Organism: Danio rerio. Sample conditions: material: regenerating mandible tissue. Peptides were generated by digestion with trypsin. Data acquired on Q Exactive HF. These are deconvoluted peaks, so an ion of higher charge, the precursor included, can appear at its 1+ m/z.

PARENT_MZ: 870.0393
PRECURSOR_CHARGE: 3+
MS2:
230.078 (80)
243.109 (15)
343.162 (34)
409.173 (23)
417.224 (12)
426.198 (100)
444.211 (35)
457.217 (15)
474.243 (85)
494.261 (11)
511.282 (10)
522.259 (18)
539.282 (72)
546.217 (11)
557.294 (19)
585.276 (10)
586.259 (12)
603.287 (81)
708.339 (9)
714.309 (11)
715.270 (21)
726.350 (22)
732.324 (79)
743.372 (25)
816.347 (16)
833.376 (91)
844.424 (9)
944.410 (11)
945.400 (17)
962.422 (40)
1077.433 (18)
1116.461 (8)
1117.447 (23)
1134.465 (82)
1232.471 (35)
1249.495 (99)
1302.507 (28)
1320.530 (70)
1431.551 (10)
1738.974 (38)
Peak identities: 230.08 [b2], 243.11 [y2-H2O], 343.16 [b3], 417.22 [y3], 426.20 [b4-H2O], 444.21 [b4], 457.22 [y4-NH3], 474.24 [y4], 539.28 [b5-H2O], 557.29 [b5], 585.28 [y5-H2O], 586.26 [y5-NH3], 603.29 [y5], 714.31 [y6-H2O], 726.35 [b6-NH3], 732.32 [y6], 743.37 [b6], 816.35 [y7-NH3], 833.38 [y7], 844.42 [b7], 944.41 [y8-H2O], 945.40 [y8-NH3], 962.42 [y8], 1077.43 [y9], 1116.46 [y10-H2O], 1117.45 [y10-NH3], 1134.47 [y10], 1232.47 [y11-NH3], 1249.50 [y11], 1302.51 [y12-H2O], 1320.53 [y12], 1431.55 [y13-NH3]
Interpretation: DNLTLWTSDNQADGDETEEGRQN (prob. 99%)
Elemental formula: C104H158N32O47; Calculated monoisotopic mass: 2607.0957 Da; Error: +0.1 ppm; Explained intensity: 90%; Protein match: 14-3-3 protein zeta/delta (ywhaz, B8JLJ3); Taxon: Danio rerio; Observed mass: 2607.096 Da